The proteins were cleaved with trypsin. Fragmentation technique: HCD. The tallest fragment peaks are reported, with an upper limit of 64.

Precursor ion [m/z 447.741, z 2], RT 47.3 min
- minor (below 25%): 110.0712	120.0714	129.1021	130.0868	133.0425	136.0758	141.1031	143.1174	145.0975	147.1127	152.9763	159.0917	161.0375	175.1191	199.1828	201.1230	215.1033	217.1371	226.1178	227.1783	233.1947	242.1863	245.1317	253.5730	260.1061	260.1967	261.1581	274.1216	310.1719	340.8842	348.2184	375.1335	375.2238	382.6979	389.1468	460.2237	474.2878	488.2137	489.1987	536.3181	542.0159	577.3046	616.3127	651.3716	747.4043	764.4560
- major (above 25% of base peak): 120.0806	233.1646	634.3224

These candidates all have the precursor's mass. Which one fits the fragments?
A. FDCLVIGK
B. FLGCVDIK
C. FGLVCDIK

Candidate B.

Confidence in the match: near certain
Fragment assignments: immonium F = 120.0806, y1-H2O = 129.1021, y1-NH3 = 130.0868, internal GC-CO = 133.0425, y1 = 147.1127, internal GC = 161.0375, internal VD = 215.1033, a2 = 233.1646, y2-H2O = 242.1863, internal GCV = 260.1061, y2 = 260.1967, b2 = 261.1581, internal LGC = 274.1216, internal GCVD = 375.1335, y3 = 375.2238, y4 = 474.2878, y5 = 577.3046, y6-H2O = 616.3127, y6 = 634.3224, y7 = 747.4043